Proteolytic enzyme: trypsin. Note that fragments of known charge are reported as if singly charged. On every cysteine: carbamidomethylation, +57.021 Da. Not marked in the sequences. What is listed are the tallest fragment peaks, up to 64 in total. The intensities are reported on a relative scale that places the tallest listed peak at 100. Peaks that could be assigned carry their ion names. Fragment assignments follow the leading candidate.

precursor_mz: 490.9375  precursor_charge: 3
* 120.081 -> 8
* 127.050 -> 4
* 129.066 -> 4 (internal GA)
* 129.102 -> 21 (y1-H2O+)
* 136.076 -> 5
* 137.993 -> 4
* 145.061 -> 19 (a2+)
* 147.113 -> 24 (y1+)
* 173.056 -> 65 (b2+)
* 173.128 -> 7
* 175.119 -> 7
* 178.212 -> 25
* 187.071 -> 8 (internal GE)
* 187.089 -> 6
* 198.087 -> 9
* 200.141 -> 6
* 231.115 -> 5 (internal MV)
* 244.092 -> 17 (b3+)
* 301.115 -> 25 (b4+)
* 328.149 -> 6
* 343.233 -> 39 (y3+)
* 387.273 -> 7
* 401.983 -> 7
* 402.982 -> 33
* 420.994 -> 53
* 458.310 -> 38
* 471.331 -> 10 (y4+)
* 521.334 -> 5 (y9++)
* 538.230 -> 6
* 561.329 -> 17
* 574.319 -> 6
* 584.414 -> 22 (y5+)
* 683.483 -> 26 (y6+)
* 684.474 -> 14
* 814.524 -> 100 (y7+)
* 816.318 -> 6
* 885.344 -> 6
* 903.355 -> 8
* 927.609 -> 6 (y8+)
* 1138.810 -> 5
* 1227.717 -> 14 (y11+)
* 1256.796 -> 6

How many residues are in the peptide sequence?
Peptide length = 14 residues.

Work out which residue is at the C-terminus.
Lysine, K.

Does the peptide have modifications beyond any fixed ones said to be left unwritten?
Yes, it is modified: deamidation on N1.

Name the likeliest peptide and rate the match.
N(deam)GAGENIMVIKPVK (prob. 95%)

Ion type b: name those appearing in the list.
b2, b3 and b4.